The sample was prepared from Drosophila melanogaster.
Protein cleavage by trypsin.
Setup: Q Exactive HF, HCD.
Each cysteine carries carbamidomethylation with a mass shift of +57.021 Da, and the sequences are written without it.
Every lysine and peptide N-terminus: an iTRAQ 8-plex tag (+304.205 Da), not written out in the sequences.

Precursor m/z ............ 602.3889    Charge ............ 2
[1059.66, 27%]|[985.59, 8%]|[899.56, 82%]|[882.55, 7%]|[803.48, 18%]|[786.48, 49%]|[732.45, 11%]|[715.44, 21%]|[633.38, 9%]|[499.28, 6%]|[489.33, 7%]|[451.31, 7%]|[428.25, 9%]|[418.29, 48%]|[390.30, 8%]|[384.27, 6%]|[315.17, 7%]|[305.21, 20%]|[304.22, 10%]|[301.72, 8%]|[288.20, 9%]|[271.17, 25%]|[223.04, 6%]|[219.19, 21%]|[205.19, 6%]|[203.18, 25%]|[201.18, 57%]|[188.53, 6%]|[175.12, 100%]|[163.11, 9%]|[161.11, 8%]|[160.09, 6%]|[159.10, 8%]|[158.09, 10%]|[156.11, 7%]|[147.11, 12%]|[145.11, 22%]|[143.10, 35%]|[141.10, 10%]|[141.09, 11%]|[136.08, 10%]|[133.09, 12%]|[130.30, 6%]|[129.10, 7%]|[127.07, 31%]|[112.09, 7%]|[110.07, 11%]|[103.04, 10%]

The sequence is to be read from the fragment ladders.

The uncharged mass of the precursor at m/z 602.3889 (2+) is 1202.763 Da.

With water plus a proton (19.018) as the starting point, the y ladder from the C-terminus reads:
y1 175.12: +156.10 = R
y2 288.20: +113.08 = L/I
y? 715.44: +427.24 = an unread stretch
y? 786.48: +71.04 = A
Between the last y ion and the whole peptide (MH+): 417.29 = L/I with the terminal +304.21

We read the b series from the N-terminus, starting from a proton (1.007):
b1 418.29: +417.28 = L/I with the terminal +304.21
b2 489.33: +71.04 = A
b4 633.38: +144.05 = possibly G + S
b5 732.45: +99.07 = V
b6 803.48: +71.03 = A
Final b -> MH+ less water: 382.28 = an unread stretch

Between the cleavages of b 803.48 and y 288.20, by the precursor mass: 113.10 = L/I

Combined: LA[144.05 Da]VALLR. These steps give only the mass of each gap. L stands for leucine or isoleucine, which have the same mass.

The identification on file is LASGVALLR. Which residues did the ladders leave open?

144.05 = SG (calculated 144.053)
The peptide's calculated mass is 1202.765 Da.

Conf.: very high
Marked peaks:
175.12,y1
786.48,y8
418.29,b1
271.17,y2-NH3
715.44,y7
305.21,whole tag
803.48,b6
732.45,b5
158.09,y1-NH3
288.20,y2
633.38,b4
390.30,a1
489.33,b2
112.09,Imm-R-NH3
384.27,y3-NH3